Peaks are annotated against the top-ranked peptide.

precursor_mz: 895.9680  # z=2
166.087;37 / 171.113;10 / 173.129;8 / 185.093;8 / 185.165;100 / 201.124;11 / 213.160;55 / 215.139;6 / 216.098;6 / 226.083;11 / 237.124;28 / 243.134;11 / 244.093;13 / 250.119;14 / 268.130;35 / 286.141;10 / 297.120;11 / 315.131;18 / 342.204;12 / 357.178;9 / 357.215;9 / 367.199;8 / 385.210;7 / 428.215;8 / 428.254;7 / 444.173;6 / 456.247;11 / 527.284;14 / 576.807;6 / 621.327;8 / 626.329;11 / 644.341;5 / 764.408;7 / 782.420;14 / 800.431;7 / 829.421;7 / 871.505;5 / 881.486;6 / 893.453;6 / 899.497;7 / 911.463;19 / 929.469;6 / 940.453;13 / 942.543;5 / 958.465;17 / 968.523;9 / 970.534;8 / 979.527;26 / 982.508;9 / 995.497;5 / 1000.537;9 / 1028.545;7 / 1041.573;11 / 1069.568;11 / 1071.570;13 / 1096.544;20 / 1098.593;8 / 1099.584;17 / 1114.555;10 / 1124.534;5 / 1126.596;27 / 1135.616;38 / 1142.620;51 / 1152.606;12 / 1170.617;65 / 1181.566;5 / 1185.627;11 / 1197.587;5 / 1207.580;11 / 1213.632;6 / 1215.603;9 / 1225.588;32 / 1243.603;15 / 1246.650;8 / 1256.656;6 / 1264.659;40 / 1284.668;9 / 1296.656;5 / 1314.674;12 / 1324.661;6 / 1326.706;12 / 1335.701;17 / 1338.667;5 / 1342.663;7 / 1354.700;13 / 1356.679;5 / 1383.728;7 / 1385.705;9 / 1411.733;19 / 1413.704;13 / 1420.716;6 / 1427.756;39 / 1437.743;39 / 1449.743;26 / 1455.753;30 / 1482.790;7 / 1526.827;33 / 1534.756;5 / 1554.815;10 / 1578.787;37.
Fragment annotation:
166.09  y1
237.12  y2
621.33  y6
979.53  y9
1135.62  y11
1264.66  y12
1335.70  y13
1449.74  y14
1578.79  y15
213.16  b2
342.20  b3
456.25  b4
527.28  b5
968.52  b9
1069.57  b10
1170.62  b11
1354.70  b13
1455.75  b14
1554.82  b15
1246.65  y12-H2O
1152.61  b11-H2O
576.81  b11-H2O(2+)
1437.74  b14-H2O
185.17  a2
428.25  a4
1041.57  a10
1142.62  a11
1326.71  a13
1427.76  a14
1526.83  a15
171.11  VA internal
173.13  TV-CO internal
185.09  PS internal
201.12  TV internal
215.14  IE-CO internal
216.10  EN-CO internal
226.08  EN-H2O internal
243.13  IE internal
244.09  EN internal
268.13  EGV-H2O internal
286.14  EGV internal
297.12  ENA-H2O internal
315.13  ENA internal
357.18  IEN internal
385.21  PSTV internal
428.22  IENA internal
444.17  ENAE internal
Possible peptides:
1. VIENAEGVRTTPSTVAF [very strong, 99%]
Molecular formula: C78H127N21O27
Monoisotopic mass: 1789.9210 Da
Intensity explained: 66%
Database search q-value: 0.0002
Protein: Heat shock protein hsp-6 (hsp-6, P11141)
Protein positions: 55-71
Organism: Caenorhabditis elegans

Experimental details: The sample under study is from Caenorhabditis elegans. The sample: strain: syp-4::ha(ie29); gfp::cosa-1(meIs8); genotype: HA-tagged SYP-4, GFP-tagged COSA-1; material: meiotic nuclei from germline; time: young adult (48 hours after L1); medium: peptone-enriched nematode growth medium with E. coli OP50; treatment: bait: anti-HA antibody (SYP-4::HA); extract: anti-HA immunoprecipitation, in-gel digestion. Proteins were cut into peptides with chymotrypsin.